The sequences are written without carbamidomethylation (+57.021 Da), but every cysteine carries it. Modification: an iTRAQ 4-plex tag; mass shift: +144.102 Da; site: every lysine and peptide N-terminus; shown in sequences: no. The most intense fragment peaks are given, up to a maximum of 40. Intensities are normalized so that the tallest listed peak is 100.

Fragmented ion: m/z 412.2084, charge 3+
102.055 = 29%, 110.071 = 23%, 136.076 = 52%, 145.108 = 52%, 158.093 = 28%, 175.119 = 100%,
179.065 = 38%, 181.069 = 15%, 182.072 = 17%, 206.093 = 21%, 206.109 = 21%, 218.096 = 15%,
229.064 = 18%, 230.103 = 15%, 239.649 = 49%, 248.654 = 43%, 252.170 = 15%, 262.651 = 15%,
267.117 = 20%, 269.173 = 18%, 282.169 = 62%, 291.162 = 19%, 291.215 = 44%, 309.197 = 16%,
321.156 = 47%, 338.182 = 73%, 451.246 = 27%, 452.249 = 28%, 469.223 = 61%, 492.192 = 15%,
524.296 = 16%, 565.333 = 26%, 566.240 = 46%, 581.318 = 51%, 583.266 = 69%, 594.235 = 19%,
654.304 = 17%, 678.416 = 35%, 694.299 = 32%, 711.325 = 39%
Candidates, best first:
- HELGANMYR: 0.99
Matched intensity: 63% | Backbone bonds with an ion: 8 of 8 | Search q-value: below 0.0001 | Protein match: Choline dehydrogenase, mitochondrial (Chdh, Q8BJ64) | Protein positions: 175-183 | Protein's organism: Mus musculus | Precursor neutral mass: 1233.603 Da | Stretches of unproven order: none
What each peak is: imm. E = 102.055, imm. H = 110.071, imm. Y = 136.076, tag ion = 145.108, y1-NH3 = 158.093, y1 = 175.119, b2++ = 206.109, b3++ = 262.651, b1 = 282.169, b4++ = 291.162, y2-NH3 = 321.156, y2 = 338.182, y3 = 469.223, b3 = 524.296, y4-NH3 = 566.240, b4 = 581.318, y4 = 583.266, y5 = 654.304, y6-NH3 = 694.299, y6 = 711.325

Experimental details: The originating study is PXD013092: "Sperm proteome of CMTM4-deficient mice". The sample was prepared from Mus musculus. Experimental condition: material: sperm; itraq mix: Cmtm4 knockout and wild type. For digestion, trypsin was used. Instrument | Q Exactive.